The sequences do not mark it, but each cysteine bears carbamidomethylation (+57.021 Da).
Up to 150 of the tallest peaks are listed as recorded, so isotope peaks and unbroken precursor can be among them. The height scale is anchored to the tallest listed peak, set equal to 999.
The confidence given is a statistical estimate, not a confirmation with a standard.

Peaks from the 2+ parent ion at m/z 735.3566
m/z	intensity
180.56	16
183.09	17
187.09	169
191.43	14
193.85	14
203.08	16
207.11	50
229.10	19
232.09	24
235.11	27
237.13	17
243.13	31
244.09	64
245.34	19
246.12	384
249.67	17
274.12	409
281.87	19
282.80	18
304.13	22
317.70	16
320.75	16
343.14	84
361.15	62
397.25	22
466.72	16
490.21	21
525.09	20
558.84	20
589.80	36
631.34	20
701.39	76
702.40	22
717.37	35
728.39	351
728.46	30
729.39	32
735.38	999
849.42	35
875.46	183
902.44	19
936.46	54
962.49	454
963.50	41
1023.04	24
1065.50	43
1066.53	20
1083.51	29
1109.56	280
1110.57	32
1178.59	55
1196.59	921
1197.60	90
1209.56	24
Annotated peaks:
- int(SF-CO), 207.11
- int(SF), 235.11
- y2-H2O, 243.13
- a2, 246.12
- b2, 274.12
- b3-H2O, 343.14
- b3, 361.15
- b4-H2O, 490.21
- y10-H2O^2, 589.80
- y5, 631.34
- y6, 728.39
- y6 M+1, 729.39
- y7, 875.46
- y8, 962.49
- y8 M+1, 963.50
- y9, 1109.56
- y9 M+1, 1110.57
- y10-H2O, 1178.59
- y10, 1196.59
- y10 M+1, 1197.60
- b10, 1209.56
Peptide call: SWSFSFPRVDEL
How sure: confident, 99%
Alternatives: n/a
Theoretical neutral mass: 1468.6987 Da
Intensity explained: 65%
Bond coverage: 7 of 11
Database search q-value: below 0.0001
Protein: Endoplasmic oxidoreductin-1 (CTHT_0058530, G0SCV7)
Protein's organism: Chaetomium thermophilum
Measured neutral mass: 1468.699 Da

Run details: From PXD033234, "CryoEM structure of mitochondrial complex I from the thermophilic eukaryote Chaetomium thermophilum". The sample originates from Thermochaetoides thermophila. Experimental condition: material: purified mitochondrial complex I. Enzyme used for proteolysis: trypsin. Measured on Orbitrap Fusion Lumos (HCD).